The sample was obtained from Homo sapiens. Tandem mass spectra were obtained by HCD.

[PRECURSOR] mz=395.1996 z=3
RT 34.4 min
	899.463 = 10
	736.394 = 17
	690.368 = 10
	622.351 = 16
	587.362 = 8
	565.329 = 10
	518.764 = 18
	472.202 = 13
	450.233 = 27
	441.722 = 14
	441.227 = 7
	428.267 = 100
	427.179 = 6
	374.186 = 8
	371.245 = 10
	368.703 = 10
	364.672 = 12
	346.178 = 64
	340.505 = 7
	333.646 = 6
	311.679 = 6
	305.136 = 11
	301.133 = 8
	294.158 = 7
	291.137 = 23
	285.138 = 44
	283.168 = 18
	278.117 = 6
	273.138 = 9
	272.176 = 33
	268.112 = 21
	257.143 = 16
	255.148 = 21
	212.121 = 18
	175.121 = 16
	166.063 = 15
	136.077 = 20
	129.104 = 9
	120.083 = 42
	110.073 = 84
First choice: FHYNGHGVPR
P(correct): 99%
Elemental formula: C54H74N18O13
Precursor error: +7.3 ppm
Bond coverage: 9 of 9
Protein match: Regulatory-associated protein of mTOR (RPTOR, Q8N122)
Taxon: Homo sapiens
Measured neutral mass: 1182.577 Da
Stretches of unproven order: none
Identified fragments: H immonium 110.073, F immonium 120.083, Y immonium 136.077, y1 175.121, y2-NH3 255.148, a2 257.143, y2 272.176, YN internal 278.117, y5^2+ 283.168, b2 285.138, HGV internal 294.158, b5-H2O^2+ 301.133, y6^2+ 311.679, y9^3+ 346.178, y7^2+ 368.703, y3 371.245, y4 428.267, y8-NH3^2+ 441.722, y8^2+ 450.233, HYNG internal 472.202, y9^2+ 518.764, y5 565.329, y6 622.351, y7 736.394, y8 899.463